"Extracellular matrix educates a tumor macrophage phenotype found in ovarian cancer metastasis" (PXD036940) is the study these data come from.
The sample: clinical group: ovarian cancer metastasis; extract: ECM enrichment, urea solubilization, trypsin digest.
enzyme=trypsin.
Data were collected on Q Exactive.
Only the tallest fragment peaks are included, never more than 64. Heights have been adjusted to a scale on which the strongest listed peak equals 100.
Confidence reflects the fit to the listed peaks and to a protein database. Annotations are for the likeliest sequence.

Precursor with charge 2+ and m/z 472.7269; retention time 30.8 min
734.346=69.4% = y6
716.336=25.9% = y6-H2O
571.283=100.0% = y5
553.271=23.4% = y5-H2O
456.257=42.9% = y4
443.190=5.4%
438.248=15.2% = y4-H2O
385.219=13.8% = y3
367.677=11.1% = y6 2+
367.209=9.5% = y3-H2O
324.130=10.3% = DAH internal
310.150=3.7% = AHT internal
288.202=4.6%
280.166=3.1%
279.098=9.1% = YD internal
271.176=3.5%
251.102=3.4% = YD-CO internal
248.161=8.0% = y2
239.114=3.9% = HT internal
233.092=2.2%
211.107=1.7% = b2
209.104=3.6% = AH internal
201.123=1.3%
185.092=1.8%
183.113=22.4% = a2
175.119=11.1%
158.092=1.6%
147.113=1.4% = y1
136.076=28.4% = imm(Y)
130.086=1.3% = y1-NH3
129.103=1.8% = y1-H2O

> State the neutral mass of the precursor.
943.439 Da, found by subtracting 1.00728 from the m/z and multiplying the difference by 2.

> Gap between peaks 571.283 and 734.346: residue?
Gap: 163.063 | Match: tyrosine (Y) | Residue mass: 163.063

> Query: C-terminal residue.
Lysine [K].

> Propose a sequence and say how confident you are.
[Gln->pyro-Glu]-QVYDAHTK, confident, 99%

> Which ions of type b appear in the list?
b2.

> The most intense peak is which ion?
The peak at m/z 571.283 is the ion y5, which here means the last 5 residues (DAHTK), charge 1+.

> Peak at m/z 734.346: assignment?
m/z 734.346 is due to y6, that is, the last 6 residues (YDAHTK), charge 1+.